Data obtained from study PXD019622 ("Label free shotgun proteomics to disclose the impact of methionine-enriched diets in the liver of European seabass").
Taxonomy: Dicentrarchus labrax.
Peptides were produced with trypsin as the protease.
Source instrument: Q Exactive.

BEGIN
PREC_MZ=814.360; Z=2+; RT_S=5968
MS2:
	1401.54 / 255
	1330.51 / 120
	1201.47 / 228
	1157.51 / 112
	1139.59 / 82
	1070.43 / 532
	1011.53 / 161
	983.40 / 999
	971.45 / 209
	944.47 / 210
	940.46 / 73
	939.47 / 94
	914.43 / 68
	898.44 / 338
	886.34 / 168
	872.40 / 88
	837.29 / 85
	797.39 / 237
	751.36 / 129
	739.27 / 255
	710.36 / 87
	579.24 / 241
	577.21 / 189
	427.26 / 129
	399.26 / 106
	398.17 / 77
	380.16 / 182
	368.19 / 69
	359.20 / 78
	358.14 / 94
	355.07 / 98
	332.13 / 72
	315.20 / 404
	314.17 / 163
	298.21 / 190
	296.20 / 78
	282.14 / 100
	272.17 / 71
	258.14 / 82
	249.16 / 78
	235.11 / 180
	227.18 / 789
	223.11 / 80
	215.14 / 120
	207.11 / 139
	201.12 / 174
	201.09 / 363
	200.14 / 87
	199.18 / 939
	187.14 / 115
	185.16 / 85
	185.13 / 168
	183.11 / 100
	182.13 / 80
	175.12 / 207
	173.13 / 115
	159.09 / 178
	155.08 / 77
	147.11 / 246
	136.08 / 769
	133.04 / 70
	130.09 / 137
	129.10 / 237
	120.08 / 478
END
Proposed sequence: LLAEMSPFC[Carbamidomethyl]GDMEK
Chance of being right: 99%
Modified residues: carbamidomethylation on C9; Chemical formula: C69H110N16O23S3; Cleavages seen: 9 of 13; Protein's organism: Dicentrarchus labrax; Measured neutral mass: 1626.705 Da; Order not fixed by the main ion series: G10-E13
Fragment ions:
120.08  Imm-F
129.10  y1-H2O
130.09  y1-NH3
133.04  Imm-C(cam)
147.11  y1
185.13  int(LA)
199.18  a2
201.09  int(AE)
227.18  b2
258.14  y2-H2O
298.21  b3
314.17  int(LAE)
332.13  int(AEM)
399.26  a4
427.26  b4
577.21  int(PFC[Carbamidomethyl]GD)
579.24  y5
739.27  y6
886.34  y7
983.40  y8
1070.43  y9
1201.47  y10
1330.51  y11
1401.54  y12